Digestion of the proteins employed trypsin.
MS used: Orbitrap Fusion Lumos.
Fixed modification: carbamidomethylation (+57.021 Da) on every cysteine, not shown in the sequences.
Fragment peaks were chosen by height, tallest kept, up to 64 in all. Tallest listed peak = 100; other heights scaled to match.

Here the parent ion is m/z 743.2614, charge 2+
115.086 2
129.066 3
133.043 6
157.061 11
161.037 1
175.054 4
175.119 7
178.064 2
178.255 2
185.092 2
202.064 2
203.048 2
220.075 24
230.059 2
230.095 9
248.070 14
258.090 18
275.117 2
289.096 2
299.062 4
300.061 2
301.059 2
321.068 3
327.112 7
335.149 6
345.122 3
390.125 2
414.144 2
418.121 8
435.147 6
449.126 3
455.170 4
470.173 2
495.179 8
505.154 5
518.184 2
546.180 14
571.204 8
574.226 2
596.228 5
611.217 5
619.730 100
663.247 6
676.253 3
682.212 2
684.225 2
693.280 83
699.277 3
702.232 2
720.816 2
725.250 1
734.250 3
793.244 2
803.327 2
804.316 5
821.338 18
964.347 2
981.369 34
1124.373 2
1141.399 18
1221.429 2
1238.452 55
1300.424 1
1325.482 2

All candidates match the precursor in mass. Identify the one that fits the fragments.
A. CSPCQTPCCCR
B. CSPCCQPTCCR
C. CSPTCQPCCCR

Choice B, CSPCCQPTCCR.

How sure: secure, 99%
Marked peaks: y9(2+) (619.730); y5 (693.280); y9 (1238.452); y7 (981.369); a2 (220.075); int. PC (258.090); y6 (821.338); y8 (1141.399); b2 (248.070); int. PCCQ (546.180); int. PC-CO (230.095); y8(2+) (571.204); int. PCC (418.121); y3 (495.179); b3-H2O (327.112); y1 (175.119); y2 (335.149); a1 (133.043); y10(2+) (663.247); y9-NH3(2+) (611.217); y4 (596.228); b4 (505.154); y6-NH3 (804.316); b3 (345.122); precursor-H2O(2+) (734.250); y5-NH3 (676.253); int. CCQ (449.126); int. CC (321.068); y7-NH3 (964.347); b2-H2O (230.059); b6 (793.244); y9-NH3 (1221.429); int. CQ (289.096); y6-H2O (803.327); int. SP (185.092); y8-NH3 (1124.373); y10 (1325.482)